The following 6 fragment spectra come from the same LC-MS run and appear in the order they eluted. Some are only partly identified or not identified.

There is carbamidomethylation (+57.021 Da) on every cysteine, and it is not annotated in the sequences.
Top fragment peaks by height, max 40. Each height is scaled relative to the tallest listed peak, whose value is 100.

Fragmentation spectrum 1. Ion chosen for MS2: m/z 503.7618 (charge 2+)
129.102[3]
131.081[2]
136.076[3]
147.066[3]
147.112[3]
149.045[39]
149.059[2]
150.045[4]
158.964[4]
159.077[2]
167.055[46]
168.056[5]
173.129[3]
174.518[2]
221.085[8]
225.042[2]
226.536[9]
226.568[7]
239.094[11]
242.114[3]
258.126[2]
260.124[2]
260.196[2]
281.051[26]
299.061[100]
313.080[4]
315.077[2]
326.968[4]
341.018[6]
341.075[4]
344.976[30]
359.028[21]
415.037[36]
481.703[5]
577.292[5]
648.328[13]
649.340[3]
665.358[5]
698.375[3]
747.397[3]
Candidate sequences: {"SATVASVESR": "high"}
Backbone bonds with an ion: 4 of 9
Identified fragments:
131.081  a2
159.077  b2
242.114  b3-H2O
260.124  b3
577.292  y5
648.328  y6
747.397  y7

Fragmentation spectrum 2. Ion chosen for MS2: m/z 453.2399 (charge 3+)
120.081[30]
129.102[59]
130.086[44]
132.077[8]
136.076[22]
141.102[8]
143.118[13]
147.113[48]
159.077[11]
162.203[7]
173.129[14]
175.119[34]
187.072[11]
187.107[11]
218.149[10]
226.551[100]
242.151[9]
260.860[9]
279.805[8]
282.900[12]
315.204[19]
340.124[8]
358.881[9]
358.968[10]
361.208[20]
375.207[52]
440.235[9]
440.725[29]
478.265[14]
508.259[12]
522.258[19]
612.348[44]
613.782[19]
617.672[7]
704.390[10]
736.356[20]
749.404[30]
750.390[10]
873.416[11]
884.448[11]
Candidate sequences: {"RLGLGDHMYPAK": "very high"}
Backbone bonds with an ion: 6 of 11
Identified fragments:
129.102  y1-H2O
130.086  y1-NH3
136.076  imm. Y
147.113  y1
218.149  y2
315.204  y3
375.207  b7^2
440.725  b8^2
478.265  y4
522.258  b9^2
612.348  b6
749.404  b7

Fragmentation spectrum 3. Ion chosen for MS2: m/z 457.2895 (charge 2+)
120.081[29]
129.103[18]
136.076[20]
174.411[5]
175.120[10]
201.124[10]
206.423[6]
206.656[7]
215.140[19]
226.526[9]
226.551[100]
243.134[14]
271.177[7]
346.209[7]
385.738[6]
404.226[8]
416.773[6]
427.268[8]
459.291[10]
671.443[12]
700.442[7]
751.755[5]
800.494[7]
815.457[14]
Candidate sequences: {"IELVLAQK": "very high"}
Backbone bonds with an ion: 4 of 7
Identified fragments:
129.103  y1-H2O
215.140  a2
243.134  b2
346.209  y3
459.291  y4
671.443  y6
800.494  y7

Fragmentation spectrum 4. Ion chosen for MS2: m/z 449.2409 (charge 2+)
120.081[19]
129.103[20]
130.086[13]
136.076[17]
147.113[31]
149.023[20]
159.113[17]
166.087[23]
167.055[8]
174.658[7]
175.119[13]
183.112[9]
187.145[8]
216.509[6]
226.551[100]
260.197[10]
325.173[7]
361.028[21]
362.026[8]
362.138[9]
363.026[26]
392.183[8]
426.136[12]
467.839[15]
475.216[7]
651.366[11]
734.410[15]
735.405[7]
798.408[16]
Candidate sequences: {"VM(+15.99)DYLIK": "very high"}
Backbone bonds with an ion: 5 of 6
Identified fragments:
129.103  y1-H2O
130.086  y1-NH3
136.076  imm. Y
147.113  y1
183.112  b2-CH4SO
260.197  y2
362.138  b3
392.183  int. DYL
426.136  int. M(+15.99)DY
651.366  y5
734.410  y6-CH4SO
798.408  y6

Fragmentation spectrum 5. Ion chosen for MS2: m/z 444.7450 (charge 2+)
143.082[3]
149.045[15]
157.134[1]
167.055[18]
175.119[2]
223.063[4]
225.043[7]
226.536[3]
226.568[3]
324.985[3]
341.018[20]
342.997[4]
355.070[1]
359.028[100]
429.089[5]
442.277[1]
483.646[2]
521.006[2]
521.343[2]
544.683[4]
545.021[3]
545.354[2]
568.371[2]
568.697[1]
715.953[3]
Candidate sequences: {"HLYITLE": "low"}
Identified fragments: none

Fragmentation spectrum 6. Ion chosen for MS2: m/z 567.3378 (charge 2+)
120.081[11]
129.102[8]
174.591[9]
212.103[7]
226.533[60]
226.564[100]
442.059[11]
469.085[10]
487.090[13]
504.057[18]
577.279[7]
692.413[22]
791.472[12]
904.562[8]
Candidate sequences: {"QTIVSLFLGR": "high"}
Backbone bonds with an ion: 3 of 9
Identified fragments:
120.081  imm. F
212.103  b2-H2O
692.413  y6
791.472  y7
904.562  y8

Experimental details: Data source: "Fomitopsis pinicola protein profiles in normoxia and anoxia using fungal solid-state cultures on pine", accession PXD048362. Sample species: Fomitopsis pinicola. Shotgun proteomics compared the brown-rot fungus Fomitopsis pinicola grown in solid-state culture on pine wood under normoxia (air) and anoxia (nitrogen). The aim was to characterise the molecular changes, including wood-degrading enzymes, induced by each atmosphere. Proteins were digested with trypsin. Source instrument: Orbitrap Exploris 480.